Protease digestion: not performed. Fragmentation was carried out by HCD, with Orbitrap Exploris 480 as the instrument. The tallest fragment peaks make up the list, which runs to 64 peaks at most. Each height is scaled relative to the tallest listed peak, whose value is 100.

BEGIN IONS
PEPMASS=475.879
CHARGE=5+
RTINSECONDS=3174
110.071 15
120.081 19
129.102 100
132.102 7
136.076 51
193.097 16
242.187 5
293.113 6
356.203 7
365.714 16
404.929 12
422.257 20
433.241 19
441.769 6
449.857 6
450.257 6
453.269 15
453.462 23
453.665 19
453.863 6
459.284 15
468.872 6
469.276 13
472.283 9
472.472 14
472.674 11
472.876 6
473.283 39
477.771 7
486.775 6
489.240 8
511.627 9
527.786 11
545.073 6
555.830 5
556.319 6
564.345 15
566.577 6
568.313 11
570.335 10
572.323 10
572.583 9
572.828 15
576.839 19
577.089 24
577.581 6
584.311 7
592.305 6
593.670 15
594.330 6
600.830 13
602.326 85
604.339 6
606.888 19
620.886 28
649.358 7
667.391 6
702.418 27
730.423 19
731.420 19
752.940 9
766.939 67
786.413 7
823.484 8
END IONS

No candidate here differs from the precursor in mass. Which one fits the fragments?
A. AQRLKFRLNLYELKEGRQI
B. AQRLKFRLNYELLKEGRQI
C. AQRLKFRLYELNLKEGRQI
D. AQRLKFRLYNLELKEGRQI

Candidate A, AQRLKFRLNLYELKEGRQI. Matching b and y ions: 16 for A, 12 for B, 11 for C and 13 for D.

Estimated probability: 99%
Peak identities:
ion	m/z
y1	132.102
y4	473.283
y5	602.326
y6	730.423
y6²⁺	365.714
y7²⁺	422.257
y8²⁺	486.775
y9²⁺	568.313
y14³⁺	593.670
b3	356.203
b9²⁺	564.345
b10²⁺	620.886
b11²⁺	702.418
b12²⁺	766.939
b12³⁺	511.627
b13²⁺	823.484
y5-H2O	584.311
y8-H2O²⁺	477.771
b9-NH3²⁺	555.830
parent-NH3⁵⁺	472.472
internal LK	242.187
internal YE	293.113
imm F	120.081
imm Y	136.076
parent-NH3⁵⁺ M+1	472.674
parent-NH3⁵⁺ M+2	472.876